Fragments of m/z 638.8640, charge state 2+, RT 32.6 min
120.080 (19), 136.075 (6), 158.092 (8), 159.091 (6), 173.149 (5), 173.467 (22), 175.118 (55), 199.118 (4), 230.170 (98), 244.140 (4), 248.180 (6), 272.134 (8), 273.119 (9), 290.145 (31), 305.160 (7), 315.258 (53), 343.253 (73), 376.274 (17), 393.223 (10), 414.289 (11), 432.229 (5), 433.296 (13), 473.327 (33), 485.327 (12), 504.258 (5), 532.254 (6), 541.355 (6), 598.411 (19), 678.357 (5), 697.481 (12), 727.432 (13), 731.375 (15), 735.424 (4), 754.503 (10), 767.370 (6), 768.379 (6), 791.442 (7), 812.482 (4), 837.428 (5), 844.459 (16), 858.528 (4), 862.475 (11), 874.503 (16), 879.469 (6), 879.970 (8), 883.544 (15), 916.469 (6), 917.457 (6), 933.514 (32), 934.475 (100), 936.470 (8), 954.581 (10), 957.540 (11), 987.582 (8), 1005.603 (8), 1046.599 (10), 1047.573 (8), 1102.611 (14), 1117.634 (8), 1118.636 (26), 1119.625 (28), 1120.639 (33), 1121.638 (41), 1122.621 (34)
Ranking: {"[+229.1629]-IPTWFLN[+0.9840]R": 0.99}
Formula: C59[13C]4H94N13[15N]O14
Monoisotopic mass: 1275.7178 Da
Error: -3.4 ppm
Explained intensity: 49%
Backbone bonds with an ion: 7 of 7
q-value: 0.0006
Identified fragments:
- imm. F, 120.080
- y1-NH3+, 158.092
- imm. W, 159.091
- y1+, 175.118
- whole tag, 230.170
- y2-H2O+, 272.134
- y2-NH3+, 273.119
- y2+, 290.145
- a1+, 315.258
- b1+, 343.253
- internal-PTWF, 532.254
- b3+, 541.355
- b4+, 727.432
- y6+, 837.428
- b5+, 874.503
- y7-H2O+, 916.469
- y7-NH3+, 917.457
- y7+, 934.475
- b6+, 987.582
- b7+, 1102.611

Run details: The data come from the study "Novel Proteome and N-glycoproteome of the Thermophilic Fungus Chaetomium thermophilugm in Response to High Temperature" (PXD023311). Biological source: Thermochaetoides thermophila. Sample conditions: strain: CGMCC 3.17990; material: mycelium; medium: CCM medium; time: 3 days growth; temperature: 30, 50 and 55 °C mixed in one TMT set; fraction: 8. Digestion of the proteins employed trypsin. MS/MS on Q Exactive Plus, fragmentation by HCD.